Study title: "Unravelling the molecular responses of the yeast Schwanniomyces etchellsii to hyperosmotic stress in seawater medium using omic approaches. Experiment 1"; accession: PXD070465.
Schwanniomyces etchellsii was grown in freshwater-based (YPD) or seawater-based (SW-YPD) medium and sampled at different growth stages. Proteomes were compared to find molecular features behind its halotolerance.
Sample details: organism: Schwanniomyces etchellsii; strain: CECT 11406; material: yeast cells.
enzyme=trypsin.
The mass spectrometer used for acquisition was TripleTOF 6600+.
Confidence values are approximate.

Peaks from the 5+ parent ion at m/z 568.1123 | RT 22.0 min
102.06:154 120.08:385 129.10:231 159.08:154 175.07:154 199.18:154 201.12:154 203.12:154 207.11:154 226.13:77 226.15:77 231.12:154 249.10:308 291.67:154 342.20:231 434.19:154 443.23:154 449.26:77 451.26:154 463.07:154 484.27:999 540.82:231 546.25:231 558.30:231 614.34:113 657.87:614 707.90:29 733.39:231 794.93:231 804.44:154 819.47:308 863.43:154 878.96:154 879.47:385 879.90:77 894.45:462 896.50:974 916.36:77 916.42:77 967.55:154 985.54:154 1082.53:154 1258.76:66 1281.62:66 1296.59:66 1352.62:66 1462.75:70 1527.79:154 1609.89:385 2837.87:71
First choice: (pyro)-QHNLTRPDGPKPVVSFIAGVSAPPGRR
Assignment confidence: tentative, 60%
Measured neutral mass: 2835.525 Da
Annotation: 291.67 -> y5^2+ | 896.50 -> y9 | 967.55 -> y10 | 484.27 -> y10^2+ | 540.82 -> y11^2+ | 657.87 -> y13^2+ | 1609.89 -> y16 | 878.96 -> b16^2+ | 879.47 -> y9-NH3 | 120.08 -> imm F